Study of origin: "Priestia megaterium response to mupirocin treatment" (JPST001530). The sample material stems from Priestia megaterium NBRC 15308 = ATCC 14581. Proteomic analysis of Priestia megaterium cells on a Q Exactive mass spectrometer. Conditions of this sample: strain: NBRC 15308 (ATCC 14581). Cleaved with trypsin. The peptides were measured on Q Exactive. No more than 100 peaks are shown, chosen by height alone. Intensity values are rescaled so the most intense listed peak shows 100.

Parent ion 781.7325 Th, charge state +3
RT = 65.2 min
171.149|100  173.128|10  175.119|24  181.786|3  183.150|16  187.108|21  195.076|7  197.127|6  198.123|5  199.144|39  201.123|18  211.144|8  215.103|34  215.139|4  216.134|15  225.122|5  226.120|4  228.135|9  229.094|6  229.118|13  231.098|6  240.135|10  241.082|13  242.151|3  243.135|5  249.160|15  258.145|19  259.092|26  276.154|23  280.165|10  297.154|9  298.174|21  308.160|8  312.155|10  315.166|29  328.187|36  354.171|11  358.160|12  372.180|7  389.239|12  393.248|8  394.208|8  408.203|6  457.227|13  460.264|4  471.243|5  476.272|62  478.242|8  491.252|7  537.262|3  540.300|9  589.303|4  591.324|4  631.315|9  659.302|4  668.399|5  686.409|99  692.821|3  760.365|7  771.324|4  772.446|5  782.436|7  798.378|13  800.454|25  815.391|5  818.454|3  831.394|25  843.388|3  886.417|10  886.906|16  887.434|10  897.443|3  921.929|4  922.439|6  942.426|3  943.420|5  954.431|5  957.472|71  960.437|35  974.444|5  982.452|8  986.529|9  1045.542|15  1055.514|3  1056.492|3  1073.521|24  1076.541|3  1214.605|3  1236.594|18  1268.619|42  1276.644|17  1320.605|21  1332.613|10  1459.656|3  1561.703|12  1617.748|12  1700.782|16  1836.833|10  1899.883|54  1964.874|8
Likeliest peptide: VVEEISKNTENNWNPISLEK
ID confidence: 99%
Modifications: none | Share of listed intensity explained: 35% | Cleavages seen: 11 of 19 | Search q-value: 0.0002 | Protein match: Periplasmic binding family protein (BG04_5945, A0A0B6AHP9) | Organism: Priestia megaterium | Precursor neutral mass: 2342.176 Da | Residues the ladder does not order: S6-E10, P15-I16, E19-K20
Ion assignments: a2 at 171.15, b2 at 199.14, y2-H2O at 258.15, y2 at 276.15, internal PIS-H2O at 280.17, internal PIS at 298.17, b3 at 328.19, internal VEE at 358.16, y3 at 389.24, b4 at 457.23, internal VEEI at 471.24, y4 at 476.27, internal PISLE at 540.30, y6-H2O at 668.40, y6 at 686.41, y7 at 800.45, y15++ at 887.43, y8 at 986.53, y10 at 1214.61
Probably co-isolated: DVLYIEAENNVER (2+), giving y1 at 175.12, b2 at 215.10, b4 at 491.25, y5 at 631.32, y7 at 831.39, y8 at 960.44, y9 at 1073.52